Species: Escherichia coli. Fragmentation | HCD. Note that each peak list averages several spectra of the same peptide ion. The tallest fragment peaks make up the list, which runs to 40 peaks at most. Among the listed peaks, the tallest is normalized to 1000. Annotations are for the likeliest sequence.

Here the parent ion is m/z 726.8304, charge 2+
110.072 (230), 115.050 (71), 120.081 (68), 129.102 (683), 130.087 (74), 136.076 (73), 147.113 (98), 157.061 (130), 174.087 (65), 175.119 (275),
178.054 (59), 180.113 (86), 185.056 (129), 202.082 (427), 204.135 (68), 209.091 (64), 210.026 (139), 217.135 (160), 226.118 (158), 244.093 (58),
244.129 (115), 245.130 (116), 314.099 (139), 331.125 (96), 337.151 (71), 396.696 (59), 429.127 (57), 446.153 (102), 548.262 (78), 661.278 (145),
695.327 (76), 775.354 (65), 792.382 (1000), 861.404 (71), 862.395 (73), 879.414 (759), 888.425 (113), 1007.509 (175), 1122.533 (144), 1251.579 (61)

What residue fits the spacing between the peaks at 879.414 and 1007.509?
Observed 128.095, residue mass 128.095, matched to lysine (K).

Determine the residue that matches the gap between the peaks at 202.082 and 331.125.
gap=129.043; residue=glutamate (E); residue mass=129.043

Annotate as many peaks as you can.
m/z 175.12: y1 +R
m/z 548.26: y4 +C(cam)NV
m/z 695.33: y5 +F
m/z 792.38: y6 +P
m/z 396.70: y6^2+
m/z 879.41: y7 +S
m/z 1007.51: y8 +K
m/z 1122.53: y9 +D
m/z 1251.58: y10 +E
m/z 202.08: b2 +SN
m/z 331.13: b3 +E
m/z 446.15: b4 +D
m/z 661.28: b6 +KS
m/z 775.35: y6-NH3
m/z 861.40: y7-H2O
m/z 862.40: y7-NH3
m/z 185.06: b2-NH3
m/z 314.10: b3-NH3
m/z 429.13: b4-NH3
m/z 174.09: a2
m/z 217.14: internal PF-CO
m/z 244.09: internal NE
m/z 244.13: internal DK
m/z 245.13: internal PF
m/z 120.08: immonium F

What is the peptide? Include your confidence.
SNEDKSPFC(cam)NVR, very strong

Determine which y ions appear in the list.
y1, y4, y5, y6, y7, y8, y9 and y10.